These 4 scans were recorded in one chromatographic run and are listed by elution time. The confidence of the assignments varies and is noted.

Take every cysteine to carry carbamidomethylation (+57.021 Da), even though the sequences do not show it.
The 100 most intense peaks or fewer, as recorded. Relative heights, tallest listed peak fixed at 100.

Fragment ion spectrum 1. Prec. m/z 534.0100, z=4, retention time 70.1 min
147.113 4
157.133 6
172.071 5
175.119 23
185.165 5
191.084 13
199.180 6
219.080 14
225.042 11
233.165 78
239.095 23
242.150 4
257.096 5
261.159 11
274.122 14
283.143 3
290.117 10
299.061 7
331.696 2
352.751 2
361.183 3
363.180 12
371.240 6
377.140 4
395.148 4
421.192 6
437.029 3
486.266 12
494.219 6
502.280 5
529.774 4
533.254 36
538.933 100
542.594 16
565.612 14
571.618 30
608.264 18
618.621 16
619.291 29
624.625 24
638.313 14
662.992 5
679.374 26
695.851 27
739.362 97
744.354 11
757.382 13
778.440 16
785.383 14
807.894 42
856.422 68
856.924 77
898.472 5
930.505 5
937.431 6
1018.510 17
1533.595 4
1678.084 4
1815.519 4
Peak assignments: 175.119 = y1, 363.180 = y3, 494.219 = y4, 608.264 = y5, 361.183 = y6++, 1018.510 = y9, 695.851 = y12++, 739.362 = y13++, 807.894 = y14++, 538.933 = y14+++, 856.422 = y15++, 624.625 = y16+++, 261.159 = b2, 421.192 = b3, 233.165 = a2, 274.122 = internal IC, 395.148 = internal CPH, 856.924 = y15++ M+1
Rank 1: FICPHSSERPVTLNMGMR isolated at M+1, firm
Observed mass: 2132.011 Da (M+1 peak)
Residues the ladder does not order: F1-I2, S7-R9, P10-T12, G16-M17

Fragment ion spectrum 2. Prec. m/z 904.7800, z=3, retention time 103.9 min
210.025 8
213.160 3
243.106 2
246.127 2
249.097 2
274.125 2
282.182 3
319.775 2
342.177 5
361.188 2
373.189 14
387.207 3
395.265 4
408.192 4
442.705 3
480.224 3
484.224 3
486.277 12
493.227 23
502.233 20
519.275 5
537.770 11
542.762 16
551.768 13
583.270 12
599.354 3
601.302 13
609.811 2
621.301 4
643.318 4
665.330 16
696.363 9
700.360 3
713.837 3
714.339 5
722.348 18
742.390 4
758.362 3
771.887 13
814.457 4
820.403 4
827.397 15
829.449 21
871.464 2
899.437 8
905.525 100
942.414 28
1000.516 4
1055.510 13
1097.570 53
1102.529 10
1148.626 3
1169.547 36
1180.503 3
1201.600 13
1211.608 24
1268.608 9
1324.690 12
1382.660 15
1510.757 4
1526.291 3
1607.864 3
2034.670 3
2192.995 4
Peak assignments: 583.270 = y5, 696.363 = y6, 827.397 = y7, 942.414 = y8, 1055.510 = y9, 1169.547 = y10, 1268.608 = y11, 1382.660 = y12, 621.301 = b5, 758.362 = b6, 408.192 = b7++, 502.233 = b9++, 1102.529 = b10, 551.768 = b10++, 1201.600 = b11, 601.302 = b11++, 665.330 = b12++, 722.348 = b13++, 771.887 = b14++, 442.705 = b8-H2O++, 493.227 = b9-H2O++, 542.762 = b10-H2O++, 713.837 = b13-NH3++, 820.403 = b15-NH3++, 342.177 = internal VQN, 714.339 = b13-NH3++ M+1
Rank 1: SFRTEHGSTVVQNVNIDMIYGGMR isolated at M+1, firm
Observed mass: 2711.318 Da (M+1 peak)
Residues the ladder does not order: S1-E5, S8-T9, Y20-R24

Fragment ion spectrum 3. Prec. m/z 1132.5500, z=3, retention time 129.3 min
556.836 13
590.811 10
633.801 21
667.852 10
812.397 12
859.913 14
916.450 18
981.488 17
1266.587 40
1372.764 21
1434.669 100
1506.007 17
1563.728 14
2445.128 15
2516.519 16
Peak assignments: 1266.587 = y12, 633.801 = y12++, 1434.669 = y14, 1563.728 = y15, 859.913 = b16++, 916.450 = b17++
Rank 1: ALSVDKHISVMSETYGLEPAPMTAQMFGNAAK isolated at M+1, tentative
Observed mass: 3394.628 Da (M+1 peak)

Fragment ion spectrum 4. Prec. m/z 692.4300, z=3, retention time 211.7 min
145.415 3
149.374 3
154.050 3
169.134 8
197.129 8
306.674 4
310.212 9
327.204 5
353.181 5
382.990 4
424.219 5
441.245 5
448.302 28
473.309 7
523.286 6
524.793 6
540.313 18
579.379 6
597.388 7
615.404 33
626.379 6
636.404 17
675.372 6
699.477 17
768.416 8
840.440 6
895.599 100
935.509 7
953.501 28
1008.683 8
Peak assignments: 473.309 = y4, 699.477 = y6, 895.599 = y8, 448.302 = y8++, 1008.683 = y9, 441.245 = b4, 540.313 = b5, 953.501 = b9, 353.181 = b3-NH3, 424.219 = b4-NH3, 523.286 = b5-NH3, 169.134 = internal PV-CO, 197.129 = internal PV, 310.212 = internal LPV, 327.204 = internal INV, 636.404 = internal PVLINV
Rank 1: QIQAVLDANLLPVLINVLK isolated at M+1, good
Observed mass: 2074.268 Da (M+1 peak)
Residues the ladder does not order: Q1-A4, L6-N9, P12-V13, N16-K19

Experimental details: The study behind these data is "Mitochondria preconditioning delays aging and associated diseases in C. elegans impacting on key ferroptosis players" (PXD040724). Organism of origin: Caenorhabditis elegans. The study asks whether mild iron depletion, through frataxin silencing or the iron chelator bipyridine, protects C. elegans against hypoxia-, age- and proteotoxicity-induced neuromuscular decline, possibly by counteracting ferroptosis. Proteomics of worm lysates was used to examine the mechanism. The sample: material: whole worms; extract: tryptic digest of worm lysate. Peptides were generated by digestion with trypsin. Run on Q Exactive.